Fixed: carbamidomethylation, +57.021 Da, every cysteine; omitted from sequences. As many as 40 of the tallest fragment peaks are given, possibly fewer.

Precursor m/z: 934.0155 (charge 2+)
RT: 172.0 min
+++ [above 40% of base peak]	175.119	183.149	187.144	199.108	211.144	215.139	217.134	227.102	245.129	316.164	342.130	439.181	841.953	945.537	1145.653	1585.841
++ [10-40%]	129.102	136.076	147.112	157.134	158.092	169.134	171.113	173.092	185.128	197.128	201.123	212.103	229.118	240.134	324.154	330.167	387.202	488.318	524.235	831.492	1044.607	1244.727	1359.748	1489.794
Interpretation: ALPPEDVTVNTIESLLR (99%)
Modifications: none | Theoretical neutral mass: 1866.0098 Da | Error: +3.5 ppm | Bonds covered: 10 of 16 | Organism: Chlamydomonas reinhardtii | Measured neutral mass: 1866.016 Da | Stretches of unproven order: A1-L2, P4-E5, T11-E13, S14-L16
Ions assigned:
mz,ion
157.134,a(2)
158.092,y(1)-NH3
175.119,y(1)
185.128,b(2)
324.154,int PPE
330.167,int IES
342.130,int PED
439.181,int PPED
488.318,y(4)
831.492,y(7)
841.953,y(15)(2+)
945.537,y(8)
1044.607,y(9)
1145.653,y(10)
1244.727,y(11)
1359.748,y(12)
1585.841,y(14)

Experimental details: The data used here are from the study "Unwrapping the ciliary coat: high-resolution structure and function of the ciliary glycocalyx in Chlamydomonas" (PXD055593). Organism(s): Chlamydomonas reinhardtii. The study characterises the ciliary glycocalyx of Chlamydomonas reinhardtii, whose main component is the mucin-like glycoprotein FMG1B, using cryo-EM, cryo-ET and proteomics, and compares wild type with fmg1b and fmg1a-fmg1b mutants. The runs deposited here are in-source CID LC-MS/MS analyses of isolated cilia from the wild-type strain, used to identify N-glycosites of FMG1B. Sample details: strain: M32; genotype: wild type; material: isolated cilia. Proteolysis: trypsin. Spectra were acquired by HCD fragmentation; the instrument was Q Exactive HF.